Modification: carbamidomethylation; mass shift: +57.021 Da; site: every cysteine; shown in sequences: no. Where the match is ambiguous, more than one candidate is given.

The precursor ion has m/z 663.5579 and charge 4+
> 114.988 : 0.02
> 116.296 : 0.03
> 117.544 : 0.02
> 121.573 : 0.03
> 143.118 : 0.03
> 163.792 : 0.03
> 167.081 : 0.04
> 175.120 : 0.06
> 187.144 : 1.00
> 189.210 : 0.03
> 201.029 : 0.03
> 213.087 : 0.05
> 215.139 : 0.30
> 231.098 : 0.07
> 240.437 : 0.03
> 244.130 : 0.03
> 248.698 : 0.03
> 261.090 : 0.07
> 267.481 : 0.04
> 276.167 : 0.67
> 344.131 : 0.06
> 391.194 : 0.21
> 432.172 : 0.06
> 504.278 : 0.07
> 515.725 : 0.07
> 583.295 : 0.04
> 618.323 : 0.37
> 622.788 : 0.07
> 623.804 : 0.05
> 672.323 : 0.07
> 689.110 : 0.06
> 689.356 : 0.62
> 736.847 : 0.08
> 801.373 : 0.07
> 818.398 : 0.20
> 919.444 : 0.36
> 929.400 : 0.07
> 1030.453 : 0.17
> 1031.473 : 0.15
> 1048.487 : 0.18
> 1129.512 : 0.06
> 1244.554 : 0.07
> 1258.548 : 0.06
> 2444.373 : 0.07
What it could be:
- TITSQDKPSGNDVEMETEANLDTR (prob. 99%)
Mass error: -0.1 ppm
Backbone bonds with an ion: 13 of 23
From protein: Telomeric repeat-binding factor 1 (TERF1, P54274)
Species: Homo sapiens
Neutral mass: 2650.202 Da
Stretches of unproven order: T1-I2, T3-D12
Fragment assignments:
187.144,a2
276.167,y2
689.356,y6
618.323,y5
919.444,y8
215.139,b2
391.194,y3
818.398,y7
1048.487,y9
1031.473,y9-NH3
736.847,b14^2
231.098,int(ET)
672.323,b13^2
261.090,int(EM)
801.373,y7-NH3
622.788,b12^2
504.278,y4
432.172,int(TSQD)
175.120,y1
213.087,int(ET-H2O)
244.130,y4-NH3^2

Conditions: Taxonomy: Homo sapiens. Cleavage enzyme: trypsin. Fragmentation method: HCD.